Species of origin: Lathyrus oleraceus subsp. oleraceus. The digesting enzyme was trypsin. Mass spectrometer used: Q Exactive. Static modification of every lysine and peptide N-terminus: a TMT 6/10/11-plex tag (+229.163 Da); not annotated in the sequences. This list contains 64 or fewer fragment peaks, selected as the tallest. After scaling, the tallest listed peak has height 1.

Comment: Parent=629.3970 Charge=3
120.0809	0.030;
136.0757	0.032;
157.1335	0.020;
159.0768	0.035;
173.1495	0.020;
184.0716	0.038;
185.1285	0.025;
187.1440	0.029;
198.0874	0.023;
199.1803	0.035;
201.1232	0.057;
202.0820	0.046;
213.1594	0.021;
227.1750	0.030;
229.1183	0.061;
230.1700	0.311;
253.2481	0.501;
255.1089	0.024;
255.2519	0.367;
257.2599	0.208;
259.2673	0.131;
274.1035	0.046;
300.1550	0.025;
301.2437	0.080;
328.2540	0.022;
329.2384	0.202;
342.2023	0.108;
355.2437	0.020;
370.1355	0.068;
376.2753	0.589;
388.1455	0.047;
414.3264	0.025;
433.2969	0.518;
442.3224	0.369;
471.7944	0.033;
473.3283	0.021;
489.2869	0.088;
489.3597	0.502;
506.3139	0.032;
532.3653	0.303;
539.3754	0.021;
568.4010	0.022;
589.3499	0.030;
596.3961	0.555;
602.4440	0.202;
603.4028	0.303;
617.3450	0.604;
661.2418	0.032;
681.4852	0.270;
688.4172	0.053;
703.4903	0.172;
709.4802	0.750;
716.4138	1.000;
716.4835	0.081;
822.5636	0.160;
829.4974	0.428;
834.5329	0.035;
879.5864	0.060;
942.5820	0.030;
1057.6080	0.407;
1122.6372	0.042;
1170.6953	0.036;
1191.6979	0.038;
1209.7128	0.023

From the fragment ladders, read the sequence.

A precursor at m/z 629.3970 with charge 3+ means a neutral mass of 1885.169 Da.

y-ion series, C-terminus onward, starting at 19.018 (water plus a proton):
y1 376.2753: +357.2575 = K(+229.16)
y2 433.2969: +57.0216 = G
y3 532.3653: +99.0684 = V
y4 603.4028: +71.0375 = A
y5 716.4835: +113.0807 = L/I
Delta mass, final y ion to intact peptide (MH+): 1169.69 = an unread stretch

b series | from N-terminus | start H+ (1.007):
b ion 489.2869: +488.2796 = a gap (could be C + R, or M + Q, after taking off the terminal +229.16, in either order)
b ion 617.3450: +128.0581 = Q
b ion 716.4138: +99.0688 = V
b ion 829.4974: +113.0836 = L/I
b ion 942.5820: +113.0846 = L/I
b ion 1057.6080: +115.0260 = D
b ion 1170.6953: +113.0873 = L/I

The steps fix [488.2796 Da]QVLLDLLAVGK, where a mass stands for residues that they leave open. L = Leu or Ile.

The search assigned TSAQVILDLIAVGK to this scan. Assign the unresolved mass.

The gap of 488.2796 is (tmt)-TSA, calculated 488.280.
Total: 1885.165 Da calculated, 1885.169 Da from the precursor.

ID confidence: 99%
Labelled peaks: {"157.13": "int(IA-CO)", "159.08": "int(SA)", "185.13": "int(IA)", "199.18": "int(IL-CO)", "201.12": "int(LD-CO)", "213.16": "int(VI)", "227.18": "int(IL)", "229.12": "int(LD)", "230.17": "whole tag", "342.20": "int(ILD)", "376.28": "y1", "433.30": "y2", "489.29": "b3", "532.37": "y3", "589.35": "a4", "603.40": "y4", "617.35": "b4", "688.42": "a5", "716.41": "b5", "716.48": "y5", "829.50": "b6", "942.58": "b7", "1057.61": "b8", "1170.70": "b9"}
Probably mixed in: VLPGLIGGSADLASSNMTLLK (4+, m/z 629.62): b2 442.32, y2 489.36, b3 539.38, b4 596.40, y3 602.44, y4 703.49, b5 709.48, b6 822.56, y5 834.53, b7 879.59, y8 1122.64